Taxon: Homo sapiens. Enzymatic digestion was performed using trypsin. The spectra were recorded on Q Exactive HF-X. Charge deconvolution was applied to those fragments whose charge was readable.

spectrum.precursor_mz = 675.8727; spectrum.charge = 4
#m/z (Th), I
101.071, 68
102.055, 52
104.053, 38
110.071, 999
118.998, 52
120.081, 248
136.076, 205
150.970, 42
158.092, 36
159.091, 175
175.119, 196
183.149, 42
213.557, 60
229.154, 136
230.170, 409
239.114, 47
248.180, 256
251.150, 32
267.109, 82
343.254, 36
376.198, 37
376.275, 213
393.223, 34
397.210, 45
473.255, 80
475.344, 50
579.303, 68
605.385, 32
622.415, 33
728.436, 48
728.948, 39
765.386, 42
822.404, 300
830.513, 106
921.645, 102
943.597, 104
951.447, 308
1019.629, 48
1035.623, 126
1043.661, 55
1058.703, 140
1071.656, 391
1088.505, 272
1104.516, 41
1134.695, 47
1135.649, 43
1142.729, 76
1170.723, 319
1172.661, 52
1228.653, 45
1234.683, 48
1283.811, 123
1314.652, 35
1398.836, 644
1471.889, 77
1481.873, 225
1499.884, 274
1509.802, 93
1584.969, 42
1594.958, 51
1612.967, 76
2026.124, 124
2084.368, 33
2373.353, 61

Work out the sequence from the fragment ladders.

For the precursor at m/z 675.8727 in charge state 4+, the neutral mass is 2699.462 Da.

The y ladder begins at 19.018 (water plus a proton) and is read from the C-terminus:
y1 175.119: +156.101 = R
y3 393.223: +218.104 = a gap that may be A + F (this step gives no order)
y4 579.303: +186.080 = W
y5 765.386: +186.083 = W
y6 822.404: +57.018 = G
y7 951.447: +129.043 = E
y8 1088.505: +137.058 = H
What is left from the last y ion to MH+: 1611.96 = a stretch of undetermined residues

b ions read from the N-terminal end; the starting point is a proton (1.007):
b 473.255: +472.248 = a gap that may be D + Q, or E + N, or G + W, after taking off the terminal +229.16 (this step gives no order)
b 830.513: +357.258 = K(+229.16)
b 943.597: +113.084 = L/I
b 1071.656: +128.059 = Q
b 1170.723: +99.067 = V
b 1283.811: +113.088 = L/I
b 1398.836: +115.025 = D
b 1499.884: +101.048 = T
b 1612.967: +113.083 = L/I

Combined: [472.248]K(+229.16)LQVLDTLHEGWW[218.104]R. These steps give only the mass of each gap. Read L as L or I.

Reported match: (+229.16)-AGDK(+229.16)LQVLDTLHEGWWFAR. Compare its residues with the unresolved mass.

- (+229.16)-AGD: calculated 472.248, observed 472.248
- FA: calculated 218.106, observed 218.104
Calculated mass 2699.459 Da; observed 2699.462 Da.

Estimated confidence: near certain
Peaks accounted for: 175.119 is y1, 393.223 is y3, 579.303 is y4, 765.386 is y5, 822.404 is y6, 951.447 is y7, 1088.505 is y8, 473.255 is b3, 830.513 is b4, 943.597 is b5, 1071.656 is b6, 1170.723 is b7, 1283.811 is b8, 1398.836 is b9, 1499.884 is b10, 1612.967 is b11, 158.092 is y1-NH3, 376.198 is y3-NH3, 1481.873 is b10-H2O, 1594.958 is b11-H2O, 1043.661 is a6, 1142.729 is a7, 1471.889 is a10, 1584.969 is a11, 239.114 is int(HE-CO), 251.150 is int(LH), 267.109 is int(HE), 101.071 is immonium Q, 102.055 is immonium E, 110.071 is immonium H, 120.081 is immonium F, 159.091 is immonium W, 230.170 is cleaved tag